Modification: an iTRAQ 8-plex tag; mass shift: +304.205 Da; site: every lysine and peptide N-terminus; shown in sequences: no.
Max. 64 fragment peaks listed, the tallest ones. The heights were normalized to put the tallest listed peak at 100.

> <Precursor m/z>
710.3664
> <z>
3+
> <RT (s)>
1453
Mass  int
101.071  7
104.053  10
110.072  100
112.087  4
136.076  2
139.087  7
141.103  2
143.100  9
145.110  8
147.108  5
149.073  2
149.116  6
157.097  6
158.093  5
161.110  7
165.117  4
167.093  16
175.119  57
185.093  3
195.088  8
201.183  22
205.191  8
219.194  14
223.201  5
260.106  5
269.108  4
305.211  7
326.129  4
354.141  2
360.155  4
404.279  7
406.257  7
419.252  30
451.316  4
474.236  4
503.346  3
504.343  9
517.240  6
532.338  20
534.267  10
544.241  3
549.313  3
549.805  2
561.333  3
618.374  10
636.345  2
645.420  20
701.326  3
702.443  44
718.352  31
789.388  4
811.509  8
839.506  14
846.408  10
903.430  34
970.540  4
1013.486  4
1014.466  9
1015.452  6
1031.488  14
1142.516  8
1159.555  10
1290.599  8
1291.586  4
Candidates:
1. NILGHMQQGGAPSPFDR | 99%
Modified residues: only the fixed ones
Calculated monoisotopic mass: 2128.0791 Da
Precursor neutral mass: 2128.077 Da
Peak labels: 175.119 [y1], 534.267 [y4], 718.352 [y6], 789.388 [y7], 846.408 [y8], 903.430 [y9], 1031.488 [y10], 1159.555 [y11], 1290.599 [y12], 419.252 [b1], 532.338 [b2], 645.420 [b3], 702.443 [b4], 839.506 [b5], 970.540 [b6], 549.805 [b7++], 158.093 [y1-NH3], 517.240 [y4-NH3], 701.326 [y6-NH3], 1013.486 [y10-H2O], 1014.466 [y10-NH3], 1142.516 [y11-NH3], 504.343 [a2], 811.509 [a5], 157.097 [internal-PS-CO], 167.093 [internal-GH-CO], 185.093 [internal-PS], 195.088 [internal-GH], 260.106 [internal-MQ], 269.108 [internal-HM], 326.129 [internal-GHM], 360.155 [internal-PFD], 544.241 [internal-PSPFD], 101.071 [Imm-Q], 104.053 [Imm-M], 110.072 [Imm-H], 112.087 [Imm-R-NH3], 305.211 [intact tag]

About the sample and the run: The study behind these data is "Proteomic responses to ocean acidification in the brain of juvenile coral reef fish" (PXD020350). The analysed material came from Acanthochromis polyacanthus. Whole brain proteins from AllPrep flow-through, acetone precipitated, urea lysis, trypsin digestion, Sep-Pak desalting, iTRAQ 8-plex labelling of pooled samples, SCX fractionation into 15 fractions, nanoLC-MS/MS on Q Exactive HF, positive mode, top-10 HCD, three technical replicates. Experimental condition: material: whole brain; time: juvenile, 5 weeks old; extract: protein, tryptic peptides, SCX fractionated; mixed channels: control and elevated CO2 (short-term, long-term, inter-generational) for sensitive and tolerant parental phenotypes. Protein cleavage by trypsin. Recorded on Q Exactive HF.